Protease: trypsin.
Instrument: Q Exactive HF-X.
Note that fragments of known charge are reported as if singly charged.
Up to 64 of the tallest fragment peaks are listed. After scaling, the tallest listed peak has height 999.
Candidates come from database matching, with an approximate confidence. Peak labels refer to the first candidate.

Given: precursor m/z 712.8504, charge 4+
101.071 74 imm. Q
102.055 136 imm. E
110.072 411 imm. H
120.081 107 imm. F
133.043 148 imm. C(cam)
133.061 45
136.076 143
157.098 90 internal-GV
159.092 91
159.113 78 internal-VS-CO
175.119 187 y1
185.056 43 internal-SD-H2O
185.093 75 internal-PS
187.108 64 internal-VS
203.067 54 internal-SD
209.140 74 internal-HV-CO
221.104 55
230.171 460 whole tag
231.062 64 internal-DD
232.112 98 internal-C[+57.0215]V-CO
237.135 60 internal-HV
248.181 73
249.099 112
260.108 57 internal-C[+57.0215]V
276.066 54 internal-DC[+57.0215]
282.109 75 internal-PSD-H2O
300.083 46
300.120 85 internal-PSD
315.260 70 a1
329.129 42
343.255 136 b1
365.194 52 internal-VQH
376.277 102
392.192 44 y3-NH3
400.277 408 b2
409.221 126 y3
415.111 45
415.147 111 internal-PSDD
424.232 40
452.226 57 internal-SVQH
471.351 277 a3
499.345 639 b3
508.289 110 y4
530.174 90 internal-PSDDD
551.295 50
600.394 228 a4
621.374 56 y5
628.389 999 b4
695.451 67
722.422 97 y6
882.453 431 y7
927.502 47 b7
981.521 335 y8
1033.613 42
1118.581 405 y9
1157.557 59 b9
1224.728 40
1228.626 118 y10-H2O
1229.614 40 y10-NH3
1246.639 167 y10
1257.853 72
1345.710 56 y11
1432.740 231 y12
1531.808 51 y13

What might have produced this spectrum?
1. [+229.1629]-LGVEPSDDDC[+57.0215]VSVQHVC[+57.0215]TIVSFR, probability 99%

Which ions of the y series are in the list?
y1, y3, y4, y5, y6, y7, y8, y9, y10, y11, y12 and y13.

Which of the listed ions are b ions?
b1, b2, b3, b4, b7 and b9.

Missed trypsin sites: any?
No missed sites.